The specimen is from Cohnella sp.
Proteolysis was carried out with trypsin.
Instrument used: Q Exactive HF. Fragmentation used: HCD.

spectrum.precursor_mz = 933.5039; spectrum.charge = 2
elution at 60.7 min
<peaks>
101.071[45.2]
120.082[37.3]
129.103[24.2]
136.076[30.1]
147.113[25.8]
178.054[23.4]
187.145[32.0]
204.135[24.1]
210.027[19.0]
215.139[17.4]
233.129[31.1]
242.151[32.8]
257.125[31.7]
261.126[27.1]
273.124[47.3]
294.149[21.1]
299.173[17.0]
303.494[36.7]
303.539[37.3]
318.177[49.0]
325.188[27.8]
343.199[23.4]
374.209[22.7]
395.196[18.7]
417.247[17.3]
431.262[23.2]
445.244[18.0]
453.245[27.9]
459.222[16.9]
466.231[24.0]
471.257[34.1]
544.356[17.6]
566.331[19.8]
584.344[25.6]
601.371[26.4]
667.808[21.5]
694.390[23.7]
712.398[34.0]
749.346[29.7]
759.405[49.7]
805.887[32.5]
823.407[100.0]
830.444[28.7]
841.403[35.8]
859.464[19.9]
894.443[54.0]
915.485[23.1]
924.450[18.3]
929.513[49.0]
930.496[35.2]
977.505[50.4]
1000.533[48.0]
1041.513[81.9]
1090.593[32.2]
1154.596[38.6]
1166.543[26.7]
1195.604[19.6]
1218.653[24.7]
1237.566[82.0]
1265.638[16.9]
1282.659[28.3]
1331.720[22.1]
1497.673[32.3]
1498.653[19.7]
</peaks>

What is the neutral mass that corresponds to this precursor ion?
1864.993 Da, found by subtracting 1.00728 from the m/z and multiplying the difference by 2.

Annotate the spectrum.
y1 = 147.113; y2 = 294.149; y3 = 395.196; y4 = 466.231; y7 = 823.407; y8 = 894.443; y9 = 1041.513; y10 = 1154.596; y11 = 1282.659; b2 = 215.139; b3 = 343.199; b5 = 471.257; b6 = 584.344; b7 = 712.398; y1-H2O = 129.103; y7-CH4SO = 759.405; y8-CH4SO = 830.444; y10-CH4SO = 1090.593; y11-CH4SO = 1218.653; y11-NH3 = 1265.638; b3-H2O = 325.188; b5-H2O = 453.245; b6-H2O = 566.331; b7-H2O = 694.390; a2 = 187.145; int(GAL) = 242.151; int(QGA) = 257.125; int(LQG) = 299.173; imm Q = 101.071; imm F = 120.082

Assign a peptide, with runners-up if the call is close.
TLQGALQLFAPM[Oxidation]IATM[Oxidation]K - 0.99

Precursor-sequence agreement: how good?
m/z calculated: 933.4968. Resulting error: +7.6 ppm.

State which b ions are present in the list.
b2, b3, b5, b6 and b7.